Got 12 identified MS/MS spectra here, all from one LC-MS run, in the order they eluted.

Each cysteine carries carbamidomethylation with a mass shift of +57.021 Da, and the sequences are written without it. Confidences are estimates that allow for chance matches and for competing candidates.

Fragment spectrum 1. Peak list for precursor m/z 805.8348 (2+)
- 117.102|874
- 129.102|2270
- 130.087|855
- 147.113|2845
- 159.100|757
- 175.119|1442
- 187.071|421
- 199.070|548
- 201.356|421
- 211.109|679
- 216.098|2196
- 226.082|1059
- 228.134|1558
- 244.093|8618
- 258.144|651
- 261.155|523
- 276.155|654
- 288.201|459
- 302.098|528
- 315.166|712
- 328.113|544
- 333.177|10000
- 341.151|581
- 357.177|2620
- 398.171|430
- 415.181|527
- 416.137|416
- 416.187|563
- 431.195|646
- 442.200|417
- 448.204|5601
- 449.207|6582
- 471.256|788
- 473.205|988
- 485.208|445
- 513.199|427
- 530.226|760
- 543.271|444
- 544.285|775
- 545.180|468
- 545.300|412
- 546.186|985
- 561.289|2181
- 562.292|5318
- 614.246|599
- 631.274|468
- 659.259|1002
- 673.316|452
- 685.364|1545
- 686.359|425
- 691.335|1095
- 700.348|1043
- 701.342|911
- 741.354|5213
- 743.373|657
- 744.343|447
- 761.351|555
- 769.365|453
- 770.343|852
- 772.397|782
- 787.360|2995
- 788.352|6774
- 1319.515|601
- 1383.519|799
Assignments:
147.113 y1 +K
261.155 y2 +N
1383.519 y12
228.134 b2 +VQ
315.166 b3 +S
129.102 y1-H2O
130.087 y1-NH3
211.109 b2-NH3
ID: VQSGSEM(+15.99)DQNEENK, probable, 90%

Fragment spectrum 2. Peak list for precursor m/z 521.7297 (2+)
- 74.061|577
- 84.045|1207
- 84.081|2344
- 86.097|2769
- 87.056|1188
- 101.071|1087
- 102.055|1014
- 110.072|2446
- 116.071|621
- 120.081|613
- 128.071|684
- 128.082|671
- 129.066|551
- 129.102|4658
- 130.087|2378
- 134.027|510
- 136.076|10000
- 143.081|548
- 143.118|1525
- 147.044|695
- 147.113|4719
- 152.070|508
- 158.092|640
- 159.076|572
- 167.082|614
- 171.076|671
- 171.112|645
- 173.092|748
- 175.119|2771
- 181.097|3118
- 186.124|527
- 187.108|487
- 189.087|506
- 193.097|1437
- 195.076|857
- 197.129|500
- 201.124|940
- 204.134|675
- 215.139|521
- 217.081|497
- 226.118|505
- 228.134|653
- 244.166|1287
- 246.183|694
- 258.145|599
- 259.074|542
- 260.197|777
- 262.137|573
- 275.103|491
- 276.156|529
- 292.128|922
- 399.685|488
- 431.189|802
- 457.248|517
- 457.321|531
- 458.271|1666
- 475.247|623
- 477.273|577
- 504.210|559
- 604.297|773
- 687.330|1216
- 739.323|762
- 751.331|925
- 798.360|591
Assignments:
147.113 y1 +K
246.183 y2 +V
475.247 y4 +DN
604.297 y5 +E
751.331 y6 +M(+15.99)
292.128 b2 +YQ
129.102 y1-H2O
130.087 y1-NH3
457.248 y4-H2O
687.330 y6-CH4SO
431.189 y7-H2O²⁺
275.103 b2-NH3
504.210 b4-CH4SO
84.045 imm. E-H2O
84.081 imm. K-NH3
87.056 imm. N
101.071 imm. Q
102.055 imm. E
136.076 imm. Y
ID: YQM(+15.99)EDNVK, secure, 99%

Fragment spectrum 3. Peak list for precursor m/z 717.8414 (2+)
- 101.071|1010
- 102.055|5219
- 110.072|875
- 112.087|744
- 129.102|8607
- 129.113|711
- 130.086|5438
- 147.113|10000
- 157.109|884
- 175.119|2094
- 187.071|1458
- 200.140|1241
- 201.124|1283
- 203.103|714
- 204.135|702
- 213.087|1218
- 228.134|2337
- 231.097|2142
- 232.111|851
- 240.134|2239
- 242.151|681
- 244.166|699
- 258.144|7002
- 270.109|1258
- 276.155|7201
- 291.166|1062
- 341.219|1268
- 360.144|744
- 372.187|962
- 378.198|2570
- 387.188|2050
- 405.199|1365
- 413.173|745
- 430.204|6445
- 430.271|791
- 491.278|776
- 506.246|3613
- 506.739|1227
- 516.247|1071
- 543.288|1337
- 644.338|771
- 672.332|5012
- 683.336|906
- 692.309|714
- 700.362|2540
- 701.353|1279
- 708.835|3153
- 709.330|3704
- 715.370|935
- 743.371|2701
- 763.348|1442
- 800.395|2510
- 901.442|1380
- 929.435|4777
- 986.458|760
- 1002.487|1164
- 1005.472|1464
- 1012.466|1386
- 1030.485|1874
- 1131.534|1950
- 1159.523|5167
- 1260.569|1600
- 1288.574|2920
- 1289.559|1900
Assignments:
147.113 y1 +K
276.155 y2 +E
405.199 y3 +E
506.246 y4 +T
692.309 y6 +GE
763.348 y7 +A
1005.472 y9 +LE
430.204 b4
543.288 b5 +L
672.332 b6 +E
743.371 b7 +A
372.187 b7²⁺
800.395 b8 +G
929.435 b9 +E
1030.485 b10 +T
1159.523 b11 +E
1288.574 b12 +E
129.102 y1-H2O
130.086 y1-NH3
258.144 y2-H2O
387.188 y3-H2O
1260.569 y12-H2O
1012.466 b10-H2O
506.739 b10-H2O²⁺
129.113 a1
644.338 a6
715.370 a7
901.442 a9
1002.487 a10
1131.534 a11
708.835 parent-H2O²⁺
709.330 parent-NH3²⁺
187.071 AD internal
203.103 ET-CO internal
213.087 ET-H2O internal
231.097 ET internal
102.055 imm. E
112.087 imm. R-NH3
ID: RSADLEAGETEEK, secure, 99%

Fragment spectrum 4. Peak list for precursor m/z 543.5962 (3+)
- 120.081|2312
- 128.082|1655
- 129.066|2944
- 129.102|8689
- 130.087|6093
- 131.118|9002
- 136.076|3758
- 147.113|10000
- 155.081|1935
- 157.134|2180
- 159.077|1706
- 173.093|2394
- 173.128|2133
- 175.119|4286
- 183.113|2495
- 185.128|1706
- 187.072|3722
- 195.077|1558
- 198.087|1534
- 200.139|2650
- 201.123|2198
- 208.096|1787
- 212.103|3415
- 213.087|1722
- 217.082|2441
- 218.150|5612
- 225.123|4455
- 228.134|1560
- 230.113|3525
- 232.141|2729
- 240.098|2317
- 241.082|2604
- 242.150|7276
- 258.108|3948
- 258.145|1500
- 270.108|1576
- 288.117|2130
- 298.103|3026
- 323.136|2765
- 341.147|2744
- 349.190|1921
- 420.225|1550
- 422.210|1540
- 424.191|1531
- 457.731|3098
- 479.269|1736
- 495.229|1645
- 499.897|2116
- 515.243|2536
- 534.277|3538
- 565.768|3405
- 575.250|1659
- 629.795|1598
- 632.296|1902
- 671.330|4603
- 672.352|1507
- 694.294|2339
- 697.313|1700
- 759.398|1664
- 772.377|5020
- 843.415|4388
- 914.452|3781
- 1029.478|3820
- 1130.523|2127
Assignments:
147.113 y1 +K
218.150 y2 +A
349.190 y3 +M
420.225 y4 +A
671.330 y6 +HN
772.377 y7 +T
843.415 y8 +A
422.210 y8²⁺
914.452 y9 +A
457.731 y9²⁺
1029.478 y10 +D
515.243 y10²⁺
1130.523 y11 +T
565.768 y11²⁺
629.795 y13²⁺ +GA
242.150 b2 +IQ
129.102 y1-H2O
130.087 y1-NH3
200.139 y2-H2O
201.123 y2-NH3
225.123 b2-NH3
697.313 b7-H2O
129.066 GA internal
155.081 AT-H2O internal
159.077 EG-CO internal
173.093 AT internal
187.072 EG internal
212.103 GAT-H2O internal
217.082 TD internal
230.113 GAT internal
240.098 QE-H2O internal
258.108 QE internal
270.108 ATD-H2O internal
288.117 ATD internal
424.191 ATHN internal
ID: IQEGATDAATHNAMAK, secure, 99%

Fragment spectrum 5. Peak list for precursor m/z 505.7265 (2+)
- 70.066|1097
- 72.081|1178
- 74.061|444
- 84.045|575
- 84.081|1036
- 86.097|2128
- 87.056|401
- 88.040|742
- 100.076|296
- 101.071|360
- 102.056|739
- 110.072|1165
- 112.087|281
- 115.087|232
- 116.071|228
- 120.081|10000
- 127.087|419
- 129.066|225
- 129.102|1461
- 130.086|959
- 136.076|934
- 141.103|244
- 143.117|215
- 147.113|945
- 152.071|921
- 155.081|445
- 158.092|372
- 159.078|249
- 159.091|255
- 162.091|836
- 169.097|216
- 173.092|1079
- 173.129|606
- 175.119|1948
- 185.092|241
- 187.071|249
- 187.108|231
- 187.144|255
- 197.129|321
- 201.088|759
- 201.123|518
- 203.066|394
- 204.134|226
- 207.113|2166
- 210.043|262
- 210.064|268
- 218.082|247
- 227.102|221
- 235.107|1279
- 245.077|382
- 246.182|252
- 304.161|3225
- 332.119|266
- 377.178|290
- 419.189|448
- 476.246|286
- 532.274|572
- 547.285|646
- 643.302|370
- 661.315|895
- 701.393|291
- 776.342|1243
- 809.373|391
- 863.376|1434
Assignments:
175.119 y1 +R
304.161 y2 +E
419.189 y3 +D
532.274 y4 +I
661.315 y5 +E
776.342 y6 +D
863.376 y7 +S
235.107 b2 +FS
158.092 y1-NH3
643.302 y5-H2O
207.113 a2
203.066 SD internal
245.077 DE internal
84.045 imm. E-H2O
86.097 imm. L/I
88.040 imm. D
102.056 imm. E
112.087 imm. R-NH3
120.081 imm. F
ID: FSDEIDER, secure, 99%

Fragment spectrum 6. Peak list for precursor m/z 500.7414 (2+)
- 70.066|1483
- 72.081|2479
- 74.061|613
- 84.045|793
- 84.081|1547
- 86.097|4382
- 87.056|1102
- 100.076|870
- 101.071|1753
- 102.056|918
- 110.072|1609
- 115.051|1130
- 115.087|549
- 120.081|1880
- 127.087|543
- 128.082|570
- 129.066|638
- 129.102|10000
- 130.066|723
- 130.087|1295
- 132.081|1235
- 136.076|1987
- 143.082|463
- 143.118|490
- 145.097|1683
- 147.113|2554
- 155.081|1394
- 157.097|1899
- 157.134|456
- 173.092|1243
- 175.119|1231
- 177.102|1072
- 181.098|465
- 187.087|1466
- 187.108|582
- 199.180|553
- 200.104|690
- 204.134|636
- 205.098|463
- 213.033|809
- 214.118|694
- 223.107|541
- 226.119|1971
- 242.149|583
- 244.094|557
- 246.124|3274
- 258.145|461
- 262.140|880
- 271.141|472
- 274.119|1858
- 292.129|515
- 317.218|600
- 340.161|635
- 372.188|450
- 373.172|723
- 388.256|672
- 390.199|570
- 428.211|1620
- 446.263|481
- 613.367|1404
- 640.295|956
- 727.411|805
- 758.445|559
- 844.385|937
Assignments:
147.113 y1 +K
262.140 y2 +D
390.199 y3 +Q
640.295 y5 +SY
844.385 y7 +GF
157.097 b2 +GV
214.118 b3 +G
130.087 y1-NH3
372.188 y3-H2O
373.172 y3-NH3
129.102 a2
274.119 GFS-H2O internal
292.129 GFS internal
72.081 imm. V
84.045 imm. Q-NH3
84.081 imm. K-NH3
101.071 imm. Q
120.081 imm. F
136.076 imm. Y
ID: GVGFSYQDK, secure, 99%

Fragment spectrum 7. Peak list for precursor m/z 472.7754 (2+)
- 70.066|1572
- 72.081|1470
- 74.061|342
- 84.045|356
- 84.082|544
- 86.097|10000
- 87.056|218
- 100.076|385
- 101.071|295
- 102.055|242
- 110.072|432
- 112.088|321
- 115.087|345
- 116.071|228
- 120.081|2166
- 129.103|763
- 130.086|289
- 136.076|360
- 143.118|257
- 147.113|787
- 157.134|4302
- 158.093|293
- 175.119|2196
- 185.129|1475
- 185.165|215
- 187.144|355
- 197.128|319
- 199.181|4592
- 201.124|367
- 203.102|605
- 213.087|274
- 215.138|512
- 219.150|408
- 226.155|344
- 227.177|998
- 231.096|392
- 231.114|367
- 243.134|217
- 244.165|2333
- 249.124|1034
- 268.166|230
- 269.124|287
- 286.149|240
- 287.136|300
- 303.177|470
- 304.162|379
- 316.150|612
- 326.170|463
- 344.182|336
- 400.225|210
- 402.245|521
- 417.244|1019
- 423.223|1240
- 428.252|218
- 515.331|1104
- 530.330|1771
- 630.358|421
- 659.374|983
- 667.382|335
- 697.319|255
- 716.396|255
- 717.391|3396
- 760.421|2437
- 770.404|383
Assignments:
175.119 y1 +R
304.162 y2 +E
417.244 y3 +I
530.330 y4 +L
659.374 y5 +E
760.421 y6 +T
185.129 b2 +AL
158.093 y1-NH3
286.149 y2-H2O
287.136 y2-NH3
428.252 y7-H2O²⁺
268.166 b3-H2O
157.134 a2
187.144 LT-CO internal
197.128 LT-H2O internal
199.181 LI-CO internal
203.102 TE-CO internal
213.087 TE-H2O internal
215.138 LT internal
227.177 LI internal
231.096 TE internal
243.134 EL internal
326.170 LTE-H2O internal
344.182 LTE internal
74.061 imm. T
84.045 imm. E-H2O
86.097 imm. L/I
102.055 imm. E
112.088 imm. R-NH3
ID: ALTELIER, secure, 99%

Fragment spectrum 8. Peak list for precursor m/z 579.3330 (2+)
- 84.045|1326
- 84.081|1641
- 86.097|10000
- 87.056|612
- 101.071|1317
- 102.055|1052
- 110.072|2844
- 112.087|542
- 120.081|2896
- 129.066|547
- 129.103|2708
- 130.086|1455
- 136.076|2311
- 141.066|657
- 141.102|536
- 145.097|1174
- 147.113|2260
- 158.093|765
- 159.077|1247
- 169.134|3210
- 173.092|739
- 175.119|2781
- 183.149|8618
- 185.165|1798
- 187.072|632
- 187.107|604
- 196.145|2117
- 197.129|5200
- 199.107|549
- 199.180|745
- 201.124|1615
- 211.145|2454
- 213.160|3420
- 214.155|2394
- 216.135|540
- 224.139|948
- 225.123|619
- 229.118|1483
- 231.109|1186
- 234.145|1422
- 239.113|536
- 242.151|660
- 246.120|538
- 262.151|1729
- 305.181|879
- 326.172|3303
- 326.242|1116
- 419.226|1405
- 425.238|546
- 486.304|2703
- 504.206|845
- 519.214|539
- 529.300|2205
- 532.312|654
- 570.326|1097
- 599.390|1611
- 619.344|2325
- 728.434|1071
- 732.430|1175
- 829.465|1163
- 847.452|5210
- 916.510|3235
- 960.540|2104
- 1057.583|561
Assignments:
175.119 y1 +R
486.304 y4 +PTL
599.390 y5 +L
728.434 y6 +E
916.510 y8 +ST
242.151 b2 +QL
158.093 y1-NH3
224.139 b2-H2O
225.123 b2-NH3
101.071 a1
214.155 a2
570.326 parent-H2O²⁺
84.045 imm. E-H2O
86.097 imm. L/I
102.055 imm. E
112.087 imm. R-NH3
ID: QLSTELPTLR, probable, 95%
Looks chimeric with: VPIDISLNASK/2 at m/z 578.83, with y1 147.113, b2 197.129, y2 234.145, y3 305.181, y4 419.226, b4 425.238, y5 532.312, y6 619.344, y7 732.430, y8 847.452, y9 960.540

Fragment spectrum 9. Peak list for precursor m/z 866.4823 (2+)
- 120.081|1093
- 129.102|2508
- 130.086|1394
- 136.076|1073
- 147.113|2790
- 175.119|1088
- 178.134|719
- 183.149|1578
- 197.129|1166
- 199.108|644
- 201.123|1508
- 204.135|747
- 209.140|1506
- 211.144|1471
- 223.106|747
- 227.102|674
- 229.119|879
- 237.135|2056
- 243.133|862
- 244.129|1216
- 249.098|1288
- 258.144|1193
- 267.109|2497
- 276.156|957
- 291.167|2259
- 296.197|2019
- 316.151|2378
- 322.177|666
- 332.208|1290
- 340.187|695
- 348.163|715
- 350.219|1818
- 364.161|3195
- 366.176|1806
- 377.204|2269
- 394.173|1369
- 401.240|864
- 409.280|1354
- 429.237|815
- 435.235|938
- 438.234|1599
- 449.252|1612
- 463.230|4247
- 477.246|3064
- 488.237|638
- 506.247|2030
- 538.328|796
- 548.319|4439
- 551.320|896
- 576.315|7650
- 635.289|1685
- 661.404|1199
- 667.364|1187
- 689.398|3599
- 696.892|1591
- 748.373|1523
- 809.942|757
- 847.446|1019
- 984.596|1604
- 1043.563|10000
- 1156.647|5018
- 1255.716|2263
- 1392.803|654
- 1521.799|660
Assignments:
147.113 y1 +K
276.156 y2 +E
377.204 y3 +T
506.247 y4 +E
635.289 y5 +E
748.373 y6 +I
847.446 y7 +V
1043.563 y9 +PV
1156.647 y10 +I
1255.716 y11 +V
696.892 y12²⁺ +H
809.942 y14²⁺ +PE
211.144 b2 +LP
340.187 b3 +E
477.246 b4 +H
576.315 b5 +V
689.398 b6 +I
984.596 b9 +PVV
129.102 y1-H2O
130.086 y1-NH3
258.144 y2-H2O
488.237 y4-H2O
322.177 b3-H2O
183.149 a2
449.252 a4
548.319 a5
661.404 a6
197.129 PV internal
199.108 PE-CO internal
209.140 HV-CO internal
227.102 PE internal
237.135 HV internal
243.133 IE internal
249.098 EH-H2O internal
267.109 EH internal
296.197 PVV internal
350.219 HVI internal
364.161 PEH internal
366.176 EHV internal
409.280 VIPV internal
463.230 PEHV internal
538.328 PVVIE internal
667.364 PVVIEE internal
ID: LPEHVIPVVIEETEK, secure, 99%

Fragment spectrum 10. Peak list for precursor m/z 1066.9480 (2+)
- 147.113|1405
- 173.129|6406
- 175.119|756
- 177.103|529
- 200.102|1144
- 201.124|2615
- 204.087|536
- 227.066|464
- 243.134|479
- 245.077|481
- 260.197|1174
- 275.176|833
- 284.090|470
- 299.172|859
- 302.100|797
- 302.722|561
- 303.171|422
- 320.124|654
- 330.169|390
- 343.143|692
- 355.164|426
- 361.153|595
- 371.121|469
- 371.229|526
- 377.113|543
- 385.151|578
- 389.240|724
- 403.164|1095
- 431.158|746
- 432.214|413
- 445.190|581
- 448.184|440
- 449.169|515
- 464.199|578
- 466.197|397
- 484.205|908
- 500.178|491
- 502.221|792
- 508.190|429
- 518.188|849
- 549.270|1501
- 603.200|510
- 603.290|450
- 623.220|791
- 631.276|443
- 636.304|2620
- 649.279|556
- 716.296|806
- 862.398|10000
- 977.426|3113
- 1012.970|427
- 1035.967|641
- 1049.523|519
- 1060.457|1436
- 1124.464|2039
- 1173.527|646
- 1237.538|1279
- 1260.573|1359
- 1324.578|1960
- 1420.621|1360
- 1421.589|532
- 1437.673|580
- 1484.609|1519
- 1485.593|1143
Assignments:
147.113 y1 +K
260.197 y2 +L
389.240 y3 +E
549.270 y4 +C
636.304 y5 +S
862.398 y7 +PE
977.426 y8 +D
1124.464 y9 +M(+15.99)
1237.538 y10 +L
1324.578 y11 +S
1484.609 y12 +C
201.124 b2 +SI
330.169 b3 +E
445.190 b4 +D
649.279 b6 +GF
371.229 y3-H2O
1060.457 y9-CH4SO
1260.573 y11-CH4SO
484.205 b5-H2O
631.276 b6-H2O
173.129 a2
227.066 ED-H2O internal
243.134 IE internal
245.077 ED internal
284.090 EDG-H2O internal
302.100 EDG internal
320.124 DGF internal
343.143 CSL-H2O internal
361.153 CSL internal
377.113 ESC internal
403.164 CEL internal
449.169 EDGF internal
508.190 CSLM(+15.99) internal
716.296 PESCEL internal
ID: SIEDGFCSLM(+15.99)DPESCELK, secure, 99%

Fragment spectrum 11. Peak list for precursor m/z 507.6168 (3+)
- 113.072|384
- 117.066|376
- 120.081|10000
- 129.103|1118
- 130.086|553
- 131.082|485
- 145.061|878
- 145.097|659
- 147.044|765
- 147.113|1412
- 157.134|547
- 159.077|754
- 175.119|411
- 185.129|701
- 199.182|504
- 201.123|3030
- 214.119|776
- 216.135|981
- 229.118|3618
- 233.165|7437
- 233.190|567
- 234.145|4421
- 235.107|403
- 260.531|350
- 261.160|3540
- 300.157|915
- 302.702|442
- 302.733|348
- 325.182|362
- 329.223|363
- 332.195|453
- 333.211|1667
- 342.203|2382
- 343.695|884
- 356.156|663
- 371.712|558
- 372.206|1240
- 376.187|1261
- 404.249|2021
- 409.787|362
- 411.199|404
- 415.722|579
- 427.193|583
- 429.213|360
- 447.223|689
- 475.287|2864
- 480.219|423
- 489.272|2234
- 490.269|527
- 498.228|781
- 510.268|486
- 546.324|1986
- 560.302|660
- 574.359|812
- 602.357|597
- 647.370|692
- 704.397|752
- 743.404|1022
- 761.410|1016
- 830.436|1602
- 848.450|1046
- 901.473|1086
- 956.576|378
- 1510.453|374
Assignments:
147.113 y1 +K
234.145 y2 +S
333.211 y3 +V
404.249 y4 +A
475.287 y5 +A
546.324 y6 +A
647.370 y7 +T
704.397 y8 +G
761.410 y9 +G
848.450 y10 +S
261.160 b2 +FL
489.272 b4 +ID
602.357 b5 +L
129.103 y1-H2O
130.086 y1-NH3
216.135 y2-H2O
343.695 y8-H2O²⁺
743.404 y9-H2O
372.206 y9-H2O²⁺
830.436 y10-H2O
415.722 y10-H2O²⁺
901.473 y11-H2O
233.165 a2
574.359 a5
117.066 SG-CO internal
131.082 AS-CO internal
145.061 SG internal
157.134 LA-CO internal
159.077 AS internal
185.129 LA internal
201.123 ID-CO internal
214.119 AAA internal
229.118 ID internal
300.157 DLA internal
342.203 LID internal
120.081 imm. F
ID: FLIDLASGGTAAAVSK, secure, 99%

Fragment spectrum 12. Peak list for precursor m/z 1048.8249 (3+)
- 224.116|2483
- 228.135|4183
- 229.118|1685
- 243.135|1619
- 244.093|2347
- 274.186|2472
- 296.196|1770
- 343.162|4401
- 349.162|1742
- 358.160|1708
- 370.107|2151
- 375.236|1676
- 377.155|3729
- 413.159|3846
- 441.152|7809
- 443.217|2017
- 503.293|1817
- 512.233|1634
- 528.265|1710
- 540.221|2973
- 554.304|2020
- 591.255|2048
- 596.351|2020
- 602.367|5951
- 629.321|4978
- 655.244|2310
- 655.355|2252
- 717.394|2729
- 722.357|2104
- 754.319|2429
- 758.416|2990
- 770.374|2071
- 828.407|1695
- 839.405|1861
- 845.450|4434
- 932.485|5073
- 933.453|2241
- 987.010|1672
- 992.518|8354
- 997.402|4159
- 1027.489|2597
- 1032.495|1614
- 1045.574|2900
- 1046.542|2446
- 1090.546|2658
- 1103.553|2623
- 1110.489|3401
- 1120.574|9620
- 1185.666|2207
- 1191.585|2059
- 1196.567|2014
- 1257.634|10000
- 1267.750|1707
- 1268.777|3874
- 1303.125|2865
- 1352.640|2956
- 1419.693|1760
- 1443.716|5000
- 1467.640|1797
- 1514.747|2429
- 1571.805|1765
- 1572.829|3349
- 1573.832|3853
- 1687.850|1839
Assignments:
375.236 y3 +SLR
503.293 y4 +Q
602.367 y5 +V
717.394 y6 +D
845.450 y7 +Q
992.518 y8 +F
1120.574 y9 +Q
1257.634 y10 +H
629.321 y10²⁺
1443.716 y11 +W
722.357 y11²⁺
1514.747 y12 +A
839.405 y13²⁺ +Y
1303.125 y21²⁺
441.152 b3 +(+42.01)-M(+15.99)NH
540.221 b4 +V
655.244 b5 +D
754.319 b6 +V
997.402 b8 +DQ
1110.489 b9 +I
1467.640 b12 +LED
1103.553 y9-NH3
377.155 b3-CH4SO
591.255 b5-CH4SO
413.159 a3
512.233 a4
1027.489 parent-CH4SO³⁺
228.135 VQ internal
243.135 LE internal
244.093 DQ internal
343.162 VDQ internal
358.160 LED internal
ID: (+42.01)-M(+15.99)NHVDVDQILEDYAWHQFQDVQSLR, secure, 99%
Looks chimeric with: EVVEAVTIVETPPM(+15.99)VIAGVTGYVDTPQGPR/3 at m/z 1047.55, with b2 229.118, b5 528.265, y5 554.304, y6 655.355, y7 770.374

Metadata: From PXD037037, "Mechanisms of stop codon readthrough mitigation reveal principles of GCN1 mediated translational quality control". Organisms in this study: Caenorhabditis elegans and Homo sapiens. Peptides were generated by digestion with trypsin. Fragmentation by HCD; spectra measured on Q Exactive HF.